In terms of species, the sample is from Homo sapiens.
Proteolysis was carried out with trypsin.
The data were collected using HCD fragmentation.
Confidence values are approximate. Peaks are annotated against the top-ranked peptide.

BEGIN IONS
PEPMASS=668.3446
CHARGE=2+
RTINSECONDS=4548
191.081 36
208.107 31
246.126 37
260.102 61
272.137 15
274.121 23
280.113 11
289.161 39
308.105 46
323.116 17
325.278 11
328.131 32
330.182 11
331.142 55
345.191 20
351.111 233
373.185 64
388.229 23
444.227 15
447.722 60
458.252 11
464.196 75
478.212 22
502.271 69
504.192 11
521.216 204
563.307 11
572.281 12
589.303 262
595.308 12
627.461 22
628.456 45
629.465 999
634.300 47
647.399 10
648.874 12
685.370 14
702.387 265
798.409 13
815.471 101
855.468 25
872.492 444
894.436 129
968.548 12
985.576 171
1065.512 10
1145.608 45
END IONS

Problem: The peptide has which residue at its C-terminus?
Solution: Arginine [R].

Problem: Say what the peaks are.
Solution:
  289.16 y2+ +NR
  388.23 y3+ +V
  502.27 y4+ +N
  589.30 y5+ +S
  702.39 y6+ +L
  815.47 y7+ +L
  872.49 y8+ +G
  985.58 y9+ +L
  1145.61 y10+ +C[Carbamidomethyl]
  191.08 b1+ +[Carbamyl]-F
  351.11 b2+ +C[Carbamidomethyl]
  464.20 b3+ +L
  521.22 b4+ +G
  634.30 b5+ +L
  272.14 y2-NH3+
  572.28 y5-NH3+
  855.47 y8-NH3+
  968.55 y9-NH3+
  323.12 a2+
  246.13 int C[Carbamidomethyl]L-CO
  274.12 int C[Carbamidomethyl]L
  331.14 int C[Carbamidomethyl]LG
  444.23 int C[Carbamidomethyl]LGL

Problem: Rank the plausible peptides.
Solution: [Carbamyl]-FC[Carbamidomethyl]LGLLSNVNR [confident]